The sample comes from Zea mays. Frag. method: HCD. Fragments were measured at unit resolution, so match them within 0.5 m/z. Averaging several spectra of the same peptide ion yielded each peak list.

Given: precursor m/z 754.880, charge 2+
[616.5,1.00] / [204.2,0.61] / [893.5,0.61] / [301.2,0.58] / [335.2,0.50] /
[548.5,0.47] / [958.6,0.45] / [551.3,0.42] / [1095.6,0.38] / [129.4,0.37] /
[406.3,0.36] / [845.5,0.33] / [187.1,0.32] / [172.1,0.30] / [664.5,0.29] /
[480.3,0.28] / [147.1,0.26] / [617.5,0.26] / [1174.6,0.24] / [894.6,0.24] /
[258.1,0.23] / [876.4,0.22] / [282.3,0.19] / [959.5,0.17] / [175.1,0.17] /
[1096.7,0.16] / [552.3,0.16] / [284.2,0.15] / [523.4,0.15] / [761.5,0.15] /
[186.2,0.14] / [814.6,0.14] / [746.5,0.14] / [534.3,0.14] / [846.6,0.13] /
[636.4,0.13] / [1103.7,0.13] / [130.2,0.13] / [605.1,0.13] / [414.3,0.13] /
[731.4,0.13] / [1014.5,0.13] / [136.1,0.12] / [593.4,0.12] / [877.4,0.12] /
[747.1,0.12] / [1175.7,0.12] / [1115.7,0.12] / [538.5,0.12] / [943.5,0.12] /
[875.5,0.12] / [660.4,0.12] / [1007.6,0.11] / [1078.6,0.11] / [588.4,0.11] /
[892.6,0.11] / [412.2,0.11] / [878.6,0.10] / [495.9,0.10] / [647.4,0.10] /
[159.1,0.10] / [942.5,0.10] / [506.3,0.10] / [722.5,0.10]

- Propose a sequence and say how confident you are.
  NGEIHLNDPLAMGK
How sure: 99%

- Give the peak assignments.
  y1+ = 147.1, b2+ = 172.1, y2-H2O+ = 186.2, y2+ = 204.2, b3-NH3+ = 284.2, b3+ = 301.2, y3+ = 335.2, y4+ = 406.3, b4+ = 414.3, a5+ = 523.4, b5-NH3+ = 534.3, y10++ = 548.5, b5+ = 551.3, b5+ M+1 = 552.3, y11++ = 605.1, y6+ = 616.5, y6+ M+1 = 617.5, a6+ = 636.4, b6-NH3+ = 647.4, b6+ = 664.5, y7+ = 731.4, b7-NH3+ = 761.5, y8+ = 845.5, y8+ M+1 = 846.6, b8-H2O+ = 875.5, b8-NH3+ = 876.4, b8-NH3+ M+1 = 877.4, b8+ = 893.5, b8+ M+1 = 894.6, y9+ = 958.6, y9+ M+1 = 959.5, y10-NH3+ = 1078.6, y10+ = 1095.6, y10+ M+1 = 1096.7, b10+ = 1103.7, b11+ = 1174.6, b11+ M+1 = 1175.7

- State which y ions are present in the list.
  y1, y2, y3, y4, y6, y7, y8, y9, y10 and y11.

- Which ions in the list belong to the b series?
  b2, b3, b4, b5, b6, b8, b10 and b11.

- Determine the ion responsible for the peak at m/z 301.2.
  At m/z 301.2: b3+, corresponding to the first 3 residues (NGE), charge 1+.

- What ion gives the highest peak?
  Assignment for m/z 616.5: y6+, i.e. the last 6 residues (PLAMGK), charge 1+.